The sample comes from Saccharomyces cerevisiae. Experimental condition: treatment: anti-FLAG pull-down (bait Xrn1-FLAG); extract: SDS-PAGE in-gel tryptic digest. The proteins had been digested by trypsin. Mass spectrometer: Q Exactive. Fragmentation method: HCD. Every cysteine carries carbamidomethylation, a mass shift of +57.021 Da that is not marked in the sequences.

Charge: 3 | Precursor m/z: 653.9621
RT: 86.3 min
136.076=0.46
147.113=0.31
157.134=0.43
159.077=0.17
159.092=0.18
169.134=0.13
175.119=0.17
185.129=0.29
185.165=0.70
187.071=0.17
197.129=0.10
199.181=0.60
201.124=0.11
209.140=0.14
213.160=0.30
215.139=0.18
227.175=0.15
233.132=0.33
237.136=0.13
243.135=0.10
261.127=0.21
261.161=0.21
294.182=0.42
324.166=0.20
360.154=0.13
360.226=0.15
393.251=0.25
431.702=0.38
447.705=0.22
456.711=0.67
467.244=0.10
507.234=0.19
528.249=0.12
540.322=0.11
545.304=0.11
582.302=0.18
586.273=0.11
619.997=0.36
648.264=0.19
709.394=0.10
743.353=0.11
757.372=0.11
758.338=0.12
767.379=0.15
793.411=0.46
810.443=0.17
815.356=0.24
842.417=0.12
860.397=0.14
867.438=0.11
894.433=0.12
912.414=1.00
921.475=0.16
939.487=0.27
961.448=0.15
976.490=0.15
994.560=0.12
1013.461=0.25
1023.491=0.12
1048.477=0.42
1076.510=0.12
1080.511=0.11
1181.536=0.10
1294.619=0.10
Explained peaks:
- 912.414: y8
- 456.711: y8²⁺
- 147.113: y1
- 1013.461: y9
- 815.356: y7
- 447.705: y8-H2O²⁺
- 648.264: internal PFDSNS
- 507.234: y9²⁺
- 187.071: b2
- 159.077: a2
- 360.154: internal PFD
- 758.338: y6
- 528.249: y4
- 201.124: y2-NH3
Proposed sequence: GEPFDSNSITPGTEFM(diox)AK, probability 0.40